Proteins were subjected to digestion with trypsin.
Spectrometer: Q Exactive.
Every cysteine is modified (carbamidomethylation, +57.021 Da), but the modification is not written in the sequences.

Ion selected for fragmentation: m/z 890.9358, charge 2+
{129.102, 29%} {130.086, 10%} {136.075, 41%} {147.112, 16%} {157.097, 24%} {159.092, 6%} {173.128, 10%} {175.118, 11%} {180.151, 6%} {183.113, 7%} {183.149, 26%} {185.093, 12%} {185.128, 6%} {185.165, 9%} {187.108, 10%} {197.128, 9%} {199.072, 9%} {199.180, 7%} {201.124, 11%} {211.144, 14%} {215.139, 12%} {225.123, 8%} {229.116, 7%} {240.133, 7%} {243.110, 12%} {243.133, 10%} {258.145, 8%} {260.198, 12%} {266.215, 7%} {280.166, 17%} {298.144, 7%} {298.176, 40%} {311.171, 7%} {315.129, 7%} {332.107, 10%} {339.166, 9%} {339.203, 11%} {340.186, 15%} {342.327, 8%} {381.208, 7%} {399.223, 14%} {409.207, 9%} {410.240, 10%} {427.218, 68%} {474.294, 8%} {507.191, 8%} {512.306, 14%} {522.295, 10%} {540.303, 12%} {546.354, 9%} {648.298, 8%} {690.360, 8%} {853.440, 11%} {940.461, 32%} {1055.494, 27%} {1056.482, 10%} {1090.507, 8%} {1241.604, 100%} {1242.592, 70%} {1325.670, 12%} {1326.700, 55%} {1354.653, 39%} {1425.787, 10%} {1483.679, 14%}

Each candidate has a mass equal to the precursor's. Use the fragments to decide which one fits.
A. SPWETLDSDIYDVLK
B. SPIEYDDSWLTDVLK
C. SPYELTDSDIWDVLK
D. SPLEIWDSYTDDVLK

Answer: D

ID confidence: 99%
Matched peaks: y1 (147.112), y2 (260.198), y4 (474.294), y6 (690.360), y7 (853.440), y8 (940.461), y9 (1055.494), y11 (1354.653), y12 (1483.679), b2 (185.093), b3 (298.176), b4 (427.218), b5 (540.303), y1-H2O (129.102), y1-NH3 (130.086), b3-H2O (280.166), b4-H2O (409.207), b5-H2O (522.295), a2 (157.097), a4 (399.223), a5 (512.306), internal-TDD (332.107), internal-PLE (340.186), immonium Y (136.075), immonium W (159.092)